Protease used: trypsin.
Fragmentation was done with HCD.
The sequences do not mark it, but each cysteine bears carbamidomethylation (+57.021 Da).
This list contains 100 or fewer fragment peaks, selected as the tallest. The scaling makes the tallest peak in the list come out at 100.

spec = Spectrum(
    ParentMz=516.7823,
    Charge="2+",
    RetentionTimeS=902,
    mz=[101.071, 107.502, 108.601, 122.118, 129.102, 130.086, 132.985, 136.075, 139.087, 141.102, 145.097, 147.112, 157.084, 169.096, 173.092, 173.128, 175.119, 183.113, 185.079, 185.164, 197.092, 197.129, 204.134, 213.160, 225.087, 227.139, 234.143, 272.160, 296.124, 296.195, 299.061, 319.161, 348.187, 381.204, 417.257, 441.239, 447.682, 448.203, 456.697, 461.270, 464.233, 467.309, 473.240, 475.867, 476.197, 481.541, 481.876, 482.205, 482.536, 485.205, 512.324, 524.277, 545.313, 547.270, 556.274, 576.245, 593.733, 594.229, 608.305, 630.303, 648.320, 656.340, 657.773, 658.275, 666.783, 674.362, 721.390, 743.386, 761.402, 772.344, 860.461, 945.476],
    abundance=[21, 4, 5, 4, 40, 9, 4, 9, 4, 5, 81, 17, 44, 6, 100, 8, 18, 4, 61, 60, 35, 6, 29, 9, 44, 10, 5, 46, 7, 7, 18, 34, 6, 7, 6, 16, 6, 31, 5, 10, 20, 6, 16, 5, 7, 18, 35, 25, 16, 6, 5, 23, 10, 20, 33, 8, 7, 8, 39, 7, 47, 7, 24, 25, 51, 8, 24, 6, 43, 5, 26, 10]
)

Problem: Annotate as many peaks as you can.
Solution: 147.112 y1 | 204.134 y2 | 319.161 y3 | 448.203 y4 | 547.270 y5 | 648.320 y6 | 761.402 y7 | 381.204 y7 2+ | 860.461 y8 | 173.092 b2 | 272.160 b3 | 129.102 y1-H2O | 130.086 y1-NH3 | 630.303 y6-H2O | 743.386 y7-H2O | 145.097 a2

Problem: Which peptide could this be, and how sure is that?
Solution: TAVITVEN[Deamidated]GK
Match confidence: 99%

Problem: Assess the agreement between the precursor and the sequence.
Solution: The error is +0.2 ppm, given a calculated m/z of 516.7822.